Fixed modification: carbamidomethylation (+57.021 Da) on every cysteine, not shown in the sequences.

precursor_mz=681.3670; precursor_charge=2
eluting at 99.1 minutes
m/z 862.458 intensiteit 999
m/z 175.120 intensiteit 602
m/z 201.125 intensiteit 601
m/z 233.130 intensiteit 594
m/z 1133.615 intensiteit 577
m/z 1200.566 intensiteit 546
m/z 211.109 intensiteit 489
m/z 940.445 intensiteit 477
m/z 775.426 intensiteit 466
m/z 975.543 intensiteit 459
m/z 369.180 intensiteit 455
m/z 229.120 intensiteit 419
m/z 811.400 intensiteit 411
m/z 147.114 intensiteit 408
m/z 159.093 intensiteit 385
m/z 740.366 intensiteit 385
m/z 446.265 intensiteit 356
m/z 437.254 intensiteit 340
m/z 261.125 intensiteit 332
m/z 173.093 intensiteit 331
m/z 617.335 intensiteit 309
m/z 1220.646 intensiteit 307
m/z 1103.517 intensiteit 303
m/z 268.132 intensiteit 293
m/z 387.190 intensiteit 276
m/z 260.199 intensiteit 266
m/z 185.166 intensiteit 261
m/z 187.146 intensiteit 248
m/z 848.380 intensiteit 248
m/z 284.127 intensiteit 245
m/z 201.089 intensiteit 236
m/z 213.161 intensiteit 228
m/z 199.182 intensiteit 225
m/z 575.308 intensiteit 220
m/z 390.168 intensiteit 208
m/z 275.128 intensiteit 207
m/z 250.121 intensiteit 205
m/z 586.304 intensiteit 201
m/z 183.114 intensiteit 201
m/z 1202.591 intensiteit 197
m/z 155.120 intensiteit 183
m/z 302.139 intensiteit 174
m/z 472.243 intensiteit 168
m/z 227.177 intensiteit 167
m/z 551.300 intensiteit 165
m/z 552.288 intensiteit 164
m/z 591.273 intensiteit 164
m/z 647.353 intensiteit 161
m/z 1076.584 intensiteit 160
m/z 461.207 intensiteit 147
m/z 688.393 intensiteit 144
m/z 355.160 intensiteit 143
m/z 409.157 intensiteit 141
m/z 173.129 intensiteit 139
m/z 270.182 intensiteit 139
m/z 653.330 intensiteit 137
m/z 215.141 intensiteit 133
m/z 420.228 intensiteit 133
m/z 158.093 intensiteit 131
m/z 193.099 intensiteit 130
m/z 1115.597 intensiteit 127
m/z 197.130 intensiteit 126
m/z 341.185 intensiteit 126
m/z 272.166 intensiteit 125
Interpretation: (+42.01)-VSGTLSSLEGELK 85%; alternatively other 15%
Calculated mass: 1360.7086 Da; Observed mass: 1360.719 Da; Residues the ladder does not order: G10-E11
Fragment ions:
- y1, 147.114
- a2, 201.125
- b2-H2O, 211.109
- b2, 229.120
- y2, 260.199
- b3-H2O, 268.132
- b4-H2O, 369.180
- b4, 387.190
- y4, 446.265
- y5, 575.308
- y6, 688.393
- y7, 775.426
- y8, 862.458
- y9, 975.543
- y10, 1076.584
- y11-H2O, 1115.597
- y11, 1133.615
- y12, 1220.646

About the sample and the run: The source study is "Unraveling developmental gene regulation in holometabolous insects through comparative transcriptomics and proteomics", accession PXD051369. Organism(s): Bombyx mori. Sample conditions: material: whole animal; time: egg, freshly laid (white); stage: egg. Peptides were generated by digestion with trypsin. Data were collected with HCD fragmentation on Orbitrap Exploris 480.